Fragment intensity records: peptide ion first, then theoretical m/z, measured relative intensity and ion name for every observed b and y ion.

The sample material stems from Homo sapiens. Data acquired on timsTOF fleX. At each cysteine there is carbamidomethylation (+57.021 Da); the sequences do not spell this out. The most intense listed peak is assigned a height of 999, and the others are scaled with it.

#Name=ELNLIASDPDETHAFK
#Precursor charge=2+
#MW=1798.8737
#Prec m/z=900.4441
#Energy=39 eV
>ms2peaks
- mz:365.218 rel:291 id:y3
- mz:470.261 rel:999 id:b4
- mz:583.345 rel:708 id:b5
- mz:741.414 rel:771 id:b7
- mz:856.441 rel:291 id:b8
- mz:944.447 rel:999 id:y8
- mz:1068.521 rel:405 id:b10
- mz:1146.506 rel:974 id:y10

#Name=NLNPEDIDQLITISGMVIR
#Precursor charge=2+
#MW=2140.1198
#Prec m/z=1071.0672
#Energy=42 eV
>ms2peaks
- mz:387.271 rel:451 id:y3
- mz:662.365 rel:999 id:y6
- mz:796.384 rel:666 id:b7
- mz:876.497 rel:430 id:y8
- mz:911.411 rel:118 id:b8
- mz:989.581 rel:634 id:y9
- mz:1152.553 rel:537 id:b10
- mz:1265.637 rel:473 id:b11
- mz:1345.751 rel:430 id:y12
- mz:1366.685 rel:247 id:b12

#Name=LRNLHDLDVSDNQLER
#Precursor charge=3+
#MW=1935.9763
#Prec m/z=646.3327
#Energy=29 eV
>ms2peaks
- mz:317.693 rel:519 id:b5++
- mz:375.206 rel:935 id:b6++
- mz:417.246 rel:346 id:y3
- mz:431.748 rel:570 id:b7++
- mz:489.262 rel:999 id:b8++
- mz:497.319 rel:391 id:b4
- mz:538.796 rel:647 id:b9++
- mz:545.304 rel:352 id:y4
- mz:582.312 rel:512 id:b10++
- mz:594.796 rel:922 id:y10++
- mz:634.378 rel:397 id:b5
- mz:639.826 rel:384 id:b11++
- mz:652.310 rel:762 id:y11++
- mz:659.347 rel:608 id:y5
- mz:749.405 rel:397 id:b6
- mz:774.374 rel:141 id:y6
- mz:834.403 rel:589 id:y14++
- mz:861.406 rel:679 id:y7
- mz:862.489 rel:83 id:b7
- mz:881.940 rel:461 id:b15++
- mz:960.474 rel:327 id:y8
- mz:977.516 rel:525 id:b8
- mz:1075.501 rel:429 id:y9
- mz:1188.585 rel:340 id:y10
- mz:1303.612 rel:160 id:y11

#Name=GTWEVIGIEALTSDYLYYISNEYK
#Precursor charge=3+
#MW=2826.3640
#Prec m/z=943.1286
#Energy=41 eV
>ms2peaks
- mz:310.176 rel:355 id:y2
- mz:439.219 rel:329 id:y3
- mz:474.198 rel:493 id:b4
- mz:540.256 rel:592 id:y8++
- mz:553.262 rel:302 id:y4
- mz:573.267 rel:683 id:b5
- mz:640.294 rel:717 id:y5
- mz:686.351 rel:959 id:b6
- mz:743.372 rel:460 id:b7
- mz:753.378 rel:887 id:y6
- mz:779.359 rel:270 id:y12++
- mz:856.456 rel:513 id:b8
- mz:886.425 rel:401 id:y14++
- mz:916.441 rel:999 id:y7
- mz:921.943 rel:493 id:y15++
- mz:985.499 rel:414 id:b9
- mz:986.465 rel:361 id:y16++
- mz:1043.007 rel:171 id:y17++
- mz:1056.536 rel:204 id:b10
- mz:1071.517 rel:421 id:y18++
- mz:1079.504 rel:434 id:y8
- mz:1128.060 rel:460 id:y19++
- mz:1169.620 rel:361 id:b11
- mz:1177.594 rel:532 id:y20++
- mz:1192.589 rel:743 id:y9
- mz:1242.115 rel:66 id:y21++
- mz:1270.668 rel:243 id:b12
- mz:1355.652 rel:408 id:y10
- mz:1470.679 rel:250 id:y11
- mz:1472.727 rel:145 id:b14

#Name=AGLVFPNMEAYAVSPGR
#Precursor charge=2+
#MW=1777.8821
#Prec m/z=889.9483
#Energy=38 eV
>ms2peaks
- mz:242.150 rel:500 id:b3
- mz:416.225 rel:999 id:y4
- mz:488.287 rel:595 id:b5
- mz:515.294 rel:935 id:y5
- mz:585.340 rel:446 id:b6
- mz:586.331 rel:659 id:y6
- mz:749.394 rel:404 id:y7
- mz:820.431 rel:500 id:y8
- mz:830.423 rel:531 id:b8
- mz:949.474 rel:383 id:y9
- mz:1080.514 rel:298 id:y10
- mz:1194.557 rel:340 id:y11
- mz:1291.610 rel:617 id:y12
- mz:1363.672 rel:670 id:b13
- mz:1438.678 rel:414 id:y13
- mz:1450.703 rel:106 id:b14

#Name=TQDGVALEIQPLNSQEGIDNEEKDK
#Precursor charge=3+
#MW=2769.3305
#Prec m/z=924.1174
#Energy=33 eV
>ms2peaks
- mz:501.230 rel:999 id:b5
- mz:572.267 rel:749 id:b6
- mz:685.352 rel:579 id:b7
- mz:814.394 rel:999 id:b8
- mz:858.408 rel:370 id:y15++
- mz:922.437 rel:519 id:y16++
- mz:927.478 rel:110 id:b9
- mz:978.979 rel:490 id:y17++
- mz:1043.500 rel:589 id:y18++
- mz:1100.042 rel:290 id:y19++
- mz:1271.119 rel:529 id:y23++

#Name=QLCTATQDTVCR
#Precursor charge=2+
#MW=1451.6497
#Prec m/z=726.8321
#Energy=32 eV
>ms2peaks
- mz:402.181 rel:571 id:b3
- mz:434.218 rel:503 id:y3
- mz:503.228 rel:541 id:b4
- mz:535.266 rel:270 id:y4
- mz:574.265 rel:428 id:b5
- mz:650.293 rel:999 id:y5
- mz:675.313 rel:451 id:b6
- mz:778.351 rel:428 id:y6
- mz:803.372 rel:533 id:b7
- mz:879.399 rel:759 id:y7
- mz:950.436 rel:864 id:y8
- mz:1051.484 rel:390 id:y9
- mz:1211.514 rel:330 id:y10

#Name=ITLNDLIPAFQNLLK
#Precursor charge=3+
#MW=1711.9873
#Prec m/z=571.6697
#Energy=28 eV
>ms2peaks
- mz:373.281 rel:429 id:y3
- mz:442.266 rel:523 id:b4
- mz:465.774 rel:999 id:y8++
- mz:557.293 rel:576 id:b5
- mz:670.377 rel:394 id:b6
- mz:762.451 rel:482 id:y6
- mz:783.461 rel:264 id:b7
- mz:800.459 rel:452 id:y14++
- mz:833.488 rel:159 id:y7
- mz:930.541 rel:546 id:y8

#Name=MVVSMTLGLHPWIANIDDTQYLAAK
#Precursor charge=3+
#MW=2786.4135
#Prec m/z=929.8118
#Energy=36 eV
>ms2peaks
- mz:231.116 rel:441 id:b2
- mz:330.185 rel:751 id:b3
- mz:402.271 rel:379 id:y4
- mz:417.217 rel:531 id:b4
- mz:548.257 rel:296 id:b5
- mz:565.334 rel:193 id:y5
- mz:626.314 rel:475 id:y11++
- mz:649.305 rel:517 id:b6
- mz:661.833 rel:613 id:y12++
- mz:676.846 rel:613 id:b12++
- mz:733.388 rel:593 id:b13++
- mz:762.389 rel:69 id:b7
- mz:768.907 rel:627 id:b14++
- mz:794.441 rel:413 id:y7
- mz:819.410 rel:193 id:b8
- mz:825.928 rel:558 id:b15++
- mz:859.941 rel:613 id:y15++
- mz:882.470 rel:386 id:b16++
- mz:909.468 rel:372 id:y8
- mz:928.471 rel:689 id:y16++
- mz:932.494 rel:76 id:b9
- mz:939.984 rel:999 id:b17++
- mz:985.013 rel:448 id:y17++
- mz:997.497 rel:400 id:b18++
- mz:1013.523 rel:648 id:y18++
- mz:1024.495 rel:620 id:y9
- mz:1069.553 rel:200 id:b10
- mz:1070.065 rel:744 id:y19++
- mz:1120.589 rel:489 id:y20++
- mz:1137.579 rel:172 id:y10
- mz:1186.109 rel:544 id:y21++
- mz:1229.625 rel:76 id:y22++
- mz:1279.160 rel:627 id:y23++
- mz:1321.161 rel:379 id:b24++
- mz:1322.659 rel:338 id:y12
- mz:1621.822 rel:96 id:y14

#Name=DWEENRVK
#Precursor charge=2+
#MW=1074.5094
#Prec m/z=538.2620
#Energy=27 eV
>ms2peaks
- mz:302.114 rel:548 id:b2
- mz:402.282 rel:384 id:y3
- mz:431.156 rel:505 id:b3
- mz:516.325 rel:487 id:y4
- mz:645.368 rel:865 id:y5
- mz:774.410 rel:999 id:y6
- mz:830.343 rel:171 id:b6
- mz:929.411 rel:554 id:b7

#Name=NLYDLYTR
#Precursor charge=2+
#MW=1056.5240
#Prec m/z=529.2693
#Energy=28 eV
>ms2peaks
- mz:391.198 rel:166 id:b3
- mz:439.230 rel:265 id:y3
- mz:552.314 rel:314 id:y4
- mz:667.341 rel:148 id:y5
- mz:830.404 rel:999 id:y6
- mz:943.488 rel:339 id:y7

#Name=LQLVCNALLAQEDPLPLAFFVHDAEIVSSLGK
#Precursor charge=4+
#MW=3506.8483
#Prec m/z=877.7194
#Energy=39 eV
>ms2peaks
- mz:242.150 rel:999 id:b2
- mz:404.250 rel:672 id:y4
- mz:614.333 rel:990 id:b5
- mz:703.435 rel:289 id:y7
- mz:728.376 rel:336 id:b6
- mz:799.413 rel:541 id:b7
- mz:903.515 rel:513 id:y9
- mz:912.497 rel:588 id:b8
- mz:915.493 rel:243 id:y17++
- mz:1020.562 rel:700 id:y19++
- mz:1025.581 rel:625 id:b9
- mz:1078.075 rel:233 id:y20++
- mz:1096.618 rel:607 id:b10
- mz:1142.597 rel:672 id:y21++
- mz:1206.626 rel:336 id:y22++
- mz:1224.677 rel:261 id:b11
- mz:1242.145 rel:607 id:y23++
- mz:1245.664 rel:625 id:b22++
- mz:1254.669 rel:93 id:y12
- mz:1353.719 rel:429 id:b12
- mz:1401.737 rel:448 id:y13
- mz:1548.806 rel:280 id:y14

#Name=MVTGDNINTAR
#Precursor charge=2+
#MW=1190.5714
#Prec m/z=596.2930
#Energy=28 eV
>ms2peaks
- mz:231.116 rel:142 id:b2
- mz:332.164 rel:61 id:b3
- mz:347.204 rel:124 id:y3
- mz:389.185 rel:95 id:b4
- mz:461.247 rel:291 id:y4
- mz:504.212 rel:73 id:b5
- mz:574.331 rel:175 id:y5
- mz:618.255 rel:166 id:b6
- mz:688.374 rel:260 id:y6
- mz:731.339 rel:19 id:b7
- mz:803.401 rel:166 id:y7
- mz:845.382 rel:174 id:b8
- mz:860.422 rel:889 id:y8
- mz:946.430 rel:99 id:b9
- mz:961.470 rel:999 id:y9
- mz:1060.538 rel:124 id:y10

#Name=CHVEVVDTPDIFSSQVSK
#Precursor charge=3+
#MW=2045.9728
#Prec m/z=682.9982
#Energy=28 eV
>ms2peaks
- mz:391.706 rel:743 id:y7++
- mz:470.713 rel:525 id:b8++
- mz:526.208 rel:403 id:b4
- mz:548.304 rel:352 id:y5
- mz:554.288 rel:628 id:y10++
- mz:576.753 rel:461 id:b10++
- mz:635.336 rel:282 id:y6
- mz:724.345 rel:833 id:b6
- mz:782.404 rel:999 id:y7
- mz:839.372 rel:384 id:b7
- mz:857.891 rel:461 id:b15++
- mz:895.488 rel:429 id:y8
- mz:940.419 rel:455 id:b8
- mz:1107.568 rel:647 id:y10
- mz:1152.499 rel:141 id:b10